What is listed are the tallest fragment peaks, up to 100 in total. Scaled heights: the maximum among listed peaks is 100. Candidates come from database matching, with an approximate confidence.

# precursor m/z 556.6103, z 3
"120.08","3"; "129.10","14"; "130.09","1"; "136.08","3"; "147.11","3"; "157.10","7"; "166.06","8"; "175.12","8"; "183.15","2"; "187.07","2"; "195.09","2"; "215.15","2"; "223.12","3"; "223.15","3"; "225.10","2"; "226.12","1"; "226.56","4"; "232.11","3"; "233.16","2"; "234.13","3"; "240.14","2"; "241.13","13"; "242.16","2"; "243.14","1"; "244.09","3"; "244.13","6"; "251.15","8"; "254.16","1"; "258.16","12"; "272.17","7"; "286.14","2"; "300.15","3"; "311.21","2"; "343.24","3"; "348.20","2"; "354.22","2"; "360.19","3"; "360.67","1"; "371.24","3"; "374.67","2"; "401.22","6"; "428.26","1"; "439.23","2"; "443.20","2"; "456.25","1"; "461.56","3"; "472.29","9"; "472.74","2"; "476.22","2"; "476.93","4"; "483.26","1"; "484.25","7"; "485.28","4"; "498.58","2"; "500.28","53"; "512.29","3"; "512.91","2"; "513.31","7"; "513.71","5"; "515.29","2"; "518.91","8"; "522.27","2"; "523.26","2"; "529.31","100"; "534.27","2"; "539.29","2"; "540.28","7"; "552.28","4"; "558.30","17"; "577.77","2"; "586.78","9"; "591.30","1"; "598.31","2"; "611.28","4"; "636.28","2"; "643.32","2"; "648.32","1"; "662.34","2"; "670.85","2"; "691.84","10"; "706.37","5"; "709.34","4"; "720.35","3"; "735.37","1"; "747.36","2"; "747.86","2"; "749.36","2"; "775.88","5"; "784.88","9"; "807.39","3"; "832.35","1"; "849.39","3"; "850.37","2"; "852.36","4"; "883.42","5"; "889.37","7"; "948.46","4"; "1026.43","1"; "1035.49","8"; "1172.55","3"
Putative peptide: VGEPLHSVEEC(cam)KQR [99%]
Formula: C69H114N22O24S
Theoretical neutral mass: 1666.8097 Da
Error: -0.4 ppm
Share of listed intensity explained: 20%
Bond coverage: 11 of 13
Observed mass: 1666.809 Da
Stretches of unproven order: C11-Q13
Annotation:
mz,ion
129.10,a2+
157.10,b2+
175.12,y1+
286.14,b3+
360.67,y5++
401.22,b8-H2O++
461.56,y11+++
577.77,y9-H2O++
586.78,y9++
591.30,y4+
643.32,y10++
691.84,y11++
720.35,y5+
747.36,b13++
747.86,y12-NH3++
775.88,y13-H2O++
784.88,y13++
849.39,y6+
948.46,y7+
1035.49,y8+
1172.55,y9+

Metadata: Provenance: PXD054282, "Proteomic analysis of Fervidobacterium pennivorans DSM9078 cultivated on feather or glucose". The sample derives from Fervidobacterium pennivorans DSM 9078. Sample conditions: strain: DSM 9078; genome: CP003260. Enzymatic digestion was performed using trypsin. Spectrometer: Orbitrap Exploris 480.